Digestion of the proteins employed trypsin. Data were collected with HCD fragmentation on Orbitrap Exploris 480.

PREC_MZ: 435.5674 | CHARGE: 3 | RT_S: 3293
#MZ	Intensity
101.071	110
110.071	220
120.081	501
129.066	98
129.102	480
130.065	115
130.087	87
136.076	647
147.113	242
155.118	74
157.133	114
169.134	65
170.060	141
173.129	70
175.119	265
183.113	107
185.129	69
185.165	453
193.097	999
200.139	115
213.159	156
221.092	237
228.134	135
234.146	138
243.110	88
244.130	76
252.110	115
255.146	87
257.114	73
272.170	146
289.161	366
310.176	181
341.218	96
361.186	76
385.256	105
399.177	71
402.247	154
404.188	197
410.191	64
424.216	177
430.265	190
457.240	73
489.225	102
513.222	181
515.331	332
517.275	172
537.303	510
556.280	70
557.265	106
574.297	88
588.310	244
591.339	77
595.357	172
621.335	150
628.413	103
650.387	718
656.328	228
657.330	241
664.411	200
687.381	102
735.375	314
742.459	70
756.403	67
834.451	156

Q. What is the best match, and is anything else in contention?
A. LNDKVFALDNR, 90%

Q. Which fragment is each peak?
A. 120.081 is immonium F | 289.161 is y(2) | 735.375 is y(6) | 175.119 is y(1) | 588.310 is y(5) | 404.188 is y(3) | 517.275 is y(4) | 834.451 is y(7) | 228.134 is b(2) | 200.139 is a(2)

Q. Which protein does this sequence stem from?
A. TldD/PmbA family protein (DW712_09625, A0A412YLQ2, Bacteroides intestinalis), residues 177 to 187 (shared; other genes: 2).